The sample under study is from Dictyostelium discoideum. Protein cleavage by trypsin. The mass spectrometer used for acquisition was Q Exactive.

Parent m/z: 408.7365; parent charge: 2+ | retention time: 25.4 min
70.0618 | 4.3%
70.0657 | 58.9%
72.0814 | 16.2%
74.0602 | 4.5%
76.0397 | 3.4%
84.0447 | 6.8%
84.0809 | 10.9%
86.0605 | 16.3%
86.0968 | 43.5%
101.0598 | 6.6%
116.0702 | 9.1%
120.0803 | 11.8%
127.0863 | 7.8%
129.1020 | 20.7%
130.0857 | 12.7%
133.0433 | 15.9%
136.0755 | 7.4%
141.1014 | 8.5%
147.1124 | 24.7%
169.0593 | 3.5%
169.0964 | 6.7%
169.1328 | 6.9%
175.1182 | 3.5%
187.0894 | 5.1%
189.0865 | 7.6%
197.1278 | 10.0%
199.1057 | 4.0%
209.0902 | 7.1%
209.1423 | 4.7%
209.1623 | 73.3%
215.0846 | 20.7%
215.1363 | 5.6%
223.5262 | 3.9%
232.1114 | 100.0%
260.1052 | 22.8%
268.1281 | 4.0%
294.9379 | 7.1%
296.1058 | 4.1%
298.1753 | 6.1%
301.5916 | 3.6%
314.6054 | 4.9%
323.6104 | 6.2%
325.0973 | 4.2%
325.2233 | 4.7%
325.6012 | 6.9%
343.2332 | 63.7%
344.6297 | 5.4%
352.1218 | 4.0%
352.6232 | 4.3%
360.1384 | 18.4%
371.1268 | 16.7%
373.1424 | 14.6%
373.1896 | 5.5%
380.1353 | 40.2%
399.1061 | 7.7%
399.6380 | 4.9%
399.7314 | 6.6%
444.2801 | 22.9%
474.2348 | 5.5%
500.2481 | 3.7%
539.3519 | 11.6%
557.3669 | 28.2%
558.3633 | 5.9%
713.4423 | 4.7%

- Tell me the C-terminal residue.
  Lysine, written K.

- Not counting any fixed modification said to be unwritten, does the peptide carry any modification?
  Yes - carbamidomethylation on C1.

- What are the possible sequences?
  C[+57.0215]VLTPVK - 0.90

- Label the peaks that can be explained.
  70.07 is imm(P), 72.08 is imm(V), 74.06 is imm(T), 84.08 is imm(K-NH3), 86.10 is imm(L/I), 129.10 is y1-H2O, 130.09 is y1-NH3, 133.04 is a1, 147.11 is y1, 169.13 is int PV-CO, 197.13 is int PV, 199.11 is int TP, 215.14 is int LT, 232.11 is a2, 260.11 is b2, 298.18 is int TPV, 325.22 is y3-H2O, 343.23 is y3, 373.19 is b3, 399.73 is precursor-H2O++, 444.28 is y4, 474.23 is b4, 539.35 is y5-H2O, 557.37 is y5